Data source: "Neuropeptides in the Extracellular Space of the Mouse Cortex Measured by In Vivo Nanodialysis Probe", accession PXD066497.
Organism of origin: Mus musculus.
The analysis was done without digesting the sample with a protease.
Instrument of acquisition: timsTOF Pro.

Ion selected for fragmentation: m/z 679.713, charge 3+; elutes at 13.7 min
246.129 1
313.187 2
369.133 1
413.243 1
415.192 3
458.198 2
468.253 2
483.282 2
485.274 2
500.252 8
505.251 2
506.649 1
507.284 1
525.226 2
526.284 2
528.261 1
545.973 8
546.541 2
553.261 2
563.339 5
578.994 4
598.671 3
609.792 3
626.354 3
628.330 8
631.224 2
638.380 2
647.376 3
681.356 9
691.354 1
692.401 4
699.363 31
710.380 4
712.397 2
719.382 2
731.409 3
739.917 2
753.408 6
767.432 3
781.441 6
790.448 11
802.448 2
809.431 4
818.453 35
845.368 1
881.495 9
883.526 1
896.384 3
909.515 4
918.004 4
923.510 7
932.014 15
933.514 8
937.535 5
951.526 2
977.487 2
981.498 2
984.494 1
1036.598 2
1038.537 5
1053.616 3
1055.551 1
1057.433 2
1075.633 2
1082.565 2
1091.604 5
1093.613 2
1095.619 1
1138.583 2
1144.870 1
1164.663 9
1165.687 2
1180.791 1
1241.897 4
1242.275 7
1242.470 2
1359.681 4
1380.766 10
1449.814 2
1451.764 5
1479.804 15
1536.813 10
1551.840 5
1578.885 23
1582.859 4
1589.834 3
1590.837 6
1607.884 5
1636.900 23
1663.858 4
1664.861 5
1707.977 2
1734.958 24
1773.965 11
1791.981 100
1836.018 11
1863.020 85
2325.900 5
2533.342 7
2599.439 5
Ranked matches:
1. LKEEQAPQNKITVVGVGAVG, 0.99
PTMs: none; Formula: C89H153N25O29; Calculated mass: 2036.1266 Da; Matched intensity: 54%; Bonds covered: 8 of 19; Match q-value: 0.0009; From protein: L-lactate dehydrogenase A chain (Ldha, P06151); Protein's organism: Mus musculus; Measured neutral mass: 2036.117 Da; Residues whose order the peaks leave open: L1-Q5, P7-V13, V19-G20
Fragment matches:
  628.330 b5
  699.363 b6
  1479.804 b13
  1578.885 b14
  818.453 b15 2+
  1734.958 b16
  1791.981 b17
  1863.020 b18
  932.014 b18 2+
  681.356 b6-H2O
  731.409 b13-H2O 2+
  781.441 b14-NH3 2+
  1773.965 b17-H2O
  923.510 b18-NH3 2+
  313.187 internal VGVG
  468.253 internal PQNK